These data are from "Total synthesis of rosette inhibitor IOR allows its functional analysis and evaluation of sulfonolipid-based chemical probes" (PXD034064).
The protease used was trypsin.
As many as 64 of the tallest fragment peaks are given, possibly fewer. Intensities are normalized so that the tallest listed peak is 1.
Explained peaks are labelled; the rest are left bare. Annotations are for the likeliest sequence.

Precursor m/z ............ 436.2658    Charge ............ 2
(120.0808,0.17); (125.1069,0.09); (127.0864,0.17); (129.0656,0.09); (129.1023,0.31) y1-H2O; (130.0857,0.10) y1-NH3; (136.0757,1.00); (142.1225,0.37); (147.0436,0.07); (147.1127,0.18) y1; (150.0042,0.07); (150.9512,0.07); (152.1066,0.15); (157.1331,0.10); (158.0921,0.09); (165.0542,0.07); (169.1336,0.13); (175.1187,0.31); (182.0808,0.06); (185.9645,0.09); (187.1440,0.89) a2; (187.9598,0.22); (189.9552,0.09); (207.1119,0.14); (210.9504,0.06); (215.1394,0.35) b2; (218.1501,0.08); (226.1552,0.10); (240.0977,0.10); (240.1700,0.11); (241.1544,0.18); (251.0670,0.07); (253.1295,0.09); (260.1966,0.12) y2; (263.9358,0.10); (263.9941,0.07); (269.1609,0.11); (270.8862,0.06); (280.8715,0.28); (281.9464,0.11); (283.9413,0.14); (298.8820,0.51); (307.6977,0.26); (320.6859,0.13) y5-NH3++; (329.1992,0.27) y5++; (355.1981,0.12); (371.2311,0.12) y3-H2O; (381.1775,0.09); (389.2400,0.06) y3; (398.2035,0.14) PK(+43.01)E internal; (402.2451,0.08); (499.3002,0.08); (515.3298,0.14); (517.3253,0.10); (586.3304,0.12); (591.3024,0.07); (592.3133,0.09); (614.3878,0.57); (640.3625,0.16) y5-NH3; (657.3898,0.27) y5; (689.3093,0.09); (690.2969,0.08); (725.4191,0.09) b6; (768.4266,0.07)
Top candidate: LTPK(+43.01)ELK
Match probability: 0.85
Alternatives: none of these [0.15]
Modifications: carbamylation on K4 | Elemental formula: C39H70N10O12 | Precursor mass error: -0.5 ppm | Share of listed intensity explained: 29% | Backbone bonds with an ion: 4 of 6 | Stretches of unproven order: L1-T2, P3-K4